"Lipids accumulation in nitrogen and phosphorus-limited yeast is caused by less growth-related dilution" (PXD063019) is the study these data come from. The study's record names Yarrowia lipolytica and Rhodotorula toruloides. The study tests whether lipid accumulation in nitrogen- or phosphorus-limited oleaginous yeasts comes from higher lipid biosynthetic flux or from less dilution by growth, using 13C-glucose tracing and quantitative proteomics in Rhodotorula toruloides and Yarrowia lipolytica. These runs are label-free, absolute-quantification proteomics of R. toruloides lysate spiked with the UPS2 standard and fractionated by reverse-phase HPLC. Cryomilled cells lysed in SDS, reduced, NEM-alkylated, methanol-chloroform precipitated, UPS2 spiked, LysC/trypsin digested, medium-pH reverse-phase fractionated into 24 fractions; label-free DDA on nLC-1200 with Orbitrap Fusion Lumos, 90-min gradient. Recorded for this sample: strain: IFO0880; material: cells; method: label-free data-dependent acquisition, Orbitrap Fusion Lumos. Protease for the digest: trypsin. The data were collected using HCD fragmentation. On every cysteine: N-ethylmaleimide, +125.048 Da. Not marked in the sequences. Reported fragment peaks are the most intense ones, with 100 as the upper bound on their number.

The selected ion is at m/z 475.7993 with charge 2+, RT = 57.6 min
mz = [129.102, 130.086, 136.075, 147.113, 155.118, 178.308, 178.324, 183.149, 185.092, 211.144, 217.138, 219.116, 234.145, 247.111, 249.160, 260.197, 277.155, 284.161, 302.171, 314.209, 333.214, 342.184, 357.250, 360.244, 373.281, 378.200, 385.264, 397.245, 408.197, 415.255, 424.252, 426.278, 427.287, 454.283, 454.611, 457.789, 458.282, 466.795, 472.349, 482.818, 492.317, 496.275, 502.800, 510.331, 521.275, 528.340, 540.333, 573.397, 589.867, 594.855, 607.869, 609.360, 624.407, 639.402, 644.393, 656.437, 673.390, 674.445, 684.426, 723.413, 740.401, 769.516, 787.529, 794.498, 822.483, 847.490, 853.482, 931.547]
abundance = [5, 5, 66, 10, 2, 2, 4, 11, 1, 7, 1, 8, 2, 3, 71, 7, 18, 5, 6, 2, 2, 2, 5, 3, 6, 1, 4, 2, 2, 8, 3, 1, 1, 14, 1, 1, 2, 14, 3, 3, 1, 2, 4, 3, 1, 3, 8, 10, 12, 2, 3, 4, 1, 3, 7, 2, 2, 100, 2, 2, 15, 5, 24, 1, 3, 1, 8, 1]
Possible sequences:
1. YLTTVILK, 99%
Elemental formula: C46H79N9O12
Matched intensity: 69%
Bond coverage: 7 of 7
Residues the ladder does not order: none
Explained peaks: 129.102 -> y1-H2O | 130.086 -> y1-NH3 | 136.075 -> Imm-Y | 147.113 -> y1 | 249.160 -> a2 | 260.197 -> y2 | 277.155 -> b2 | 284.161 -> int TTV-H2O | 302.171 -> int TTV | 314.209 -> int TVI | 373.281 -> y3 | 378.200 -> b3 | 385.264 -> y7-H2O++ | 415.255 -> int LTTV | 466.795 -> p-H2O++ | 472.349 -> y4 | 573.397 -> y5 | 656.437 -> y6-H2O | 673.390 -> b6-H2O | 674.445 -> y6 | 769.516 -> y7-H2O | 787.529 -> y7